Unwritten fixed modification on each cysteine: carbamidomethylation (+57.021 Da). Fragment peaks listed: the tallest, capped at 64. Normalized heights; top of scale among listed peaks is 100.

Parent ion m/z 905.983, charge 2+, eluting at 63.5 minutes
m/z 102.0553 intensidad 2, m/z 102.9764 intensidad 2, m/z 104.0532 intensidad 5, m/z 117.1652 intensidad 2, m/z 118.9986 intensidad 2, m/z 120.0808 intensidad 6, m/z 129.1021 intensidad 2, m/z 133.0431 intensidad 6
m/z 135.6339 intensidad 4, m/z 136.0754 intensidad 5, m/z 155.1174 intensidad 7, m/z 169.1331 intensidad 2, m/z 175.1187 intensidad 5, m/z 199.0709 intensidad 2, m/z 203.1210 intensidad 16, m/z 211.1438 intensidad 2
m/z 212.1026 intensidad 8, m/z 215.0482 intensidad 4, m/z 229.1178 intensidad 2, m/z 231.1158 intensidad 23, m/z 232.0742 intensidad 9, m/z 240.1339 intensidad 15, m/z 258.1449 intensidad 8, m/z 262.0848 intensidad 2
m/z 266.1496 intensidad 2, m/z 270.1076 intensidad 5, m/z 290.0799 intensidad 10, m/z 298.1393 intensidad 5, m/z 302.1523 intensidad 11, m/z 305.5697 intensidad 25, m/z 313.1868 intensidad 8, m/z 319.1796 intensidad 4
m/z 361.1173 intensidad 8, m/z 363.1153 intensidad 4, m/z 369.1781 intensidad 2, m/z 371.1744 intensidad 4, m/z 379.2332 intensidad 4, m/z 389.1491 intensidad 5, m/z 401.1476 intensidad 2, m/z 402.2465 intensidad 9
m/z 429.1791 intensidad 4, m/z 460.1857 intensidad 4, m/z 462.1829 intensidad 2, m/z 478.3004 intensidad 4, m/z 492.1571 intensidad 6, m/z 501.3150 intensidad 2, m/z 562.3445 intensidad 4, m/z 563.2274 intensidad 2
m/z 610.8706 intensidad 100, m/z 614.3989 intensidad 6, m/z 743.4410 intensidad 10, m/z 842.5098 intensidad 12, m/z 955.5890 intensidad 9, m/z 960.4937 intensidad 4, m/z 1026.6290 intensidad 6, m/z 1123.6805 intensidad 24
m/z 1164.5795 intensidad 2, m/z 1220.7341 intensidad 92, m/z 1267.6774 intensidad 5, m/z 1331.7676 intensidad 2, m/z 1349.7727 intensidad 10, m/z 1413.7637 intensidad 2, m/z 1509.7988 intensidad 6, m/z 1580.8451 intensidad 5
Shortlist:
  VMACEPPALVELVGAVR: 99%
Modifications: only the fixed ones
Elemental formula: C79H135N21O23S2
Bonds covered: 13 of 16
Source protein: Soluble scavenger receptor cysteine-rich domain-containing protein SSC5D (Ssc5d, Q8BV57)
Residues: 1280-1296
Taxon: Mus musculus
Precursor neutral mass: 1809.951 Da
Fragment annotation: 610.87 = y12++, 1220.73 = y12, 1123.68 = y11, 231.12 = b2, 203.12 = a2, 842.51 = y8, 302.15 = b3, 743.44 = y7, 290.08 = internal CE, 1349.77 = y13, 232.07 = internal AC, 402.25 = y4, 955.59 = y9, 361.12 = internal ACE, 614.40 = y6, 133.04 = imm(C(cam)), 1509.80 = y14, 492.16 = internal MACE, 1026.63 = y10, 175.12 = y1, 104.05 = imm(M), 1580.85 = y15, 562.34 = y11++, 363.12 = internal MAC, 379.23 = internal PPAL, 478.30 = y9++, 462.18 = b4, 266.15 = internal PPA, 1331.77 = y13-H2O, 501.32 = y5, 102.06 = imm(E), 262.08 = internal CE-CO, 229.12 = internal VE

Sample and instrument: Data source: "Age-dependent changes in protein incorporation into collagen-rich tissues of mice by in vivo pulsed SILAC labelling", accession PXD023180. The biological source of the sample is Mus musculus. Conditions of this sample: treatment: pulsed SILAC heavy lysine diet. Protein cleavage by trypsin. For these spectra the fragmentation method was HCD.